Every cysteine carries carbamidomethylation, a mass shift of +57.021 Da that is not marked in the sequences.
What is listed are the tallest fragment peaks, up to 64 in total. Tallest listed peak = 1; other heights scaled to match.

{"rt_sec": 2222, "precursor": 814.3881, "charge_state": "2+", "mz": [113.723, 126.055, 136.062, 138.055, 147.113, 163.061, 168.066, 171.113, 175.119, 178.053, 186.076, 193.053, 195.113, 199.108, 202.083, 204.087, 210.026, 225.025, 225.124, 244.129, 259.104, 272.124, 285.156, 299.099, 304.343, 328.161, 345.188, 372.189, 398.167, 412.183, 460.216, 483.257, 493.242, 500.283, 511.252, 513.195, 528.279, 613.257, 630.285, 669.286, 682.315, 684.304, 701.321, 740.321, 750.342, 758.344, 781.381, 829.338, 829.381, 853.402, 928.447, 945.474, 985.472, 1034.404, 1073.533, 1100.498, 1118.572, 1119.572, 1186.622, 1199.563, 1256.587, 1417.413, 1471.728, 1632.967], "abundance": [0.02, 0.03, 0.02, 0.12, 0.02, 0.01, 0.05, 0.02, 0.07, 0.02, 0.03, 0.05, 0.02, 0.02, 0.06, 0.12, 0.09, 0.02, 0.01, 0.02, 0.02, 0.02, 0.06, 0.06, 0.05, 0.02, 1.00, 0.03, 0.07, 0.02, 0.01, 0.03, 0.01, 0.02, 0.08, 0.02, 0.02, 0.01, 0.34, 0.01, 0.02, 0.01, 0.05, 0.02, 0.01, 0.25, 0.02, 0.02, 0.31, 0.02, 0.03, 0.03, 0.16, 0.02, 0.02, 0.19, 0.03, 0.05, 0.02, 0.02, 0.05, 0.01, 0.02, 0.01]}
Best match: LGNSGVDGVAGAP[Oxidation]GDP[Oxidation]GR
Probability correct: 0.75
Other candidates: nothing close
Measured neutral mass: 1626.762 Da
Annotation: {"b2": 171.113, "y1": 175.119, "int NS": 202.083, "int SGV": 244.129, "int GNS": 259.104, "int GVD": 272.124, "b3": 285.156, "y3-17": 328.161, "y3": 345.188, "b4": 372.189, "b5-17": 412.183, "y4": 460.216, "y11^2+": 493.242, "a6": 500.283, "b6-17": 511.252, "b6": 528.279, "y6-17": 613.257, "y6": 630.285, "b8-18": 682.315, "y7": 701.321, "y8": 758.344, "b9-18": 781.381, "y9": 829.381, "b10-17": 853.402, "y10": 928.447, "y11": 985.472, "y12": 1100.498, "y13": 1199.563, "y14": 1256.587}

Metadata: The digesting enzyme was trypsin. Instrument of acquisition: Q Exactive.